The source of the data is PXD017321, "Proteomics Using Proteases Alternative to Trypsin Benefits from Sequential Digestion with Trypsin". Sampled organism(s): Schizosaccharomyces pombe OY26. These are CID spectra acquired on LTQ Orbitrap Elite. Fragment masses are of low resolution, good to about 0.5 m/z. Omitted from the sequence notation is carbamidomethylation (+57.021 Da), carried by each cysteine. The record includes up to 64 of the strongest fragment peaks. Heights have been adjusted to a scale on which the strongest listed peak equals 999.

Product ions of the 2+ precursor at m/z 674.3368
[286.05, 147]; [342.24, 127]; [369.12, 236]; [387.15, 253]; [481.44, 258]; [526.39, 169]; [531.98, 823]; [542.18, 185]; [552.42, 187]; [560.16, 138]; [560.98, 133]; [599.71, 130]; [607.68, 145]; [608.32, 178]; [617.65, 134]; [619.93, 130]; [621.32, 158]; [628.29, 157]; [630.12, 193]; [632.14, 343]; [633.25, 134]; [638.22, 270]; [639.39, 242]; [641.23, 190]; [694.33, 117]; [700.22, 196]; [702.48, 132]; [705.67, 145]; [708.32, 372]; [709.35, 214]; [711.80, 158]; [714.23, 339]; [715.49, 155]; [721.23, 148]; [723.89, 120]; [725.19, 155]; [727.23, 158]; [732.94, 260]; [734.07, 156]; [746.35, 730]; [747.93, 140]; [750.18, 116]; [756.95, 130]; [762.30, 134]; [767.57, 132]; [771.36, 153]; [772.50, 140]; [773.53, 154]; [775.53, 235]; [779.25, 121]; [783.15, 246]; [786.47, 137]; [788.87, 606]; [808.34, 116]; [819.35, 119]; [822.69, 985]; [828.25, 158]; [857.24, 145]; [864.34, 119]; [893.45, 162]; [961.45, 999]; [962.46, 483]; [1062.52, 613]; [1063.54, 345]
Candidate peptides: {"DGITPYM[+15.9949]IFFK": "probable, 90%"}
Elemental formula: C65H94N12O17S; Theoretical neutral mass: 1346.6581 Da; Error: +0.7 ppm; Bonds covered: 3 of 10; From protein: Translationally-controlled tumor protein homolog (p23fy, Q10344); Position in protein: 150-160
What each peak is: [(864.34, "y6"), (961.45, "y7"), (481.44, "y7^2"), (1062.52, "y8"), (531.98, "y8^2"), (286.05, "b3"), (387.15, "b4"), (369.12, "b4-H2O"), (962.46, "y7 13C"), (1063.54, "y8 13C")]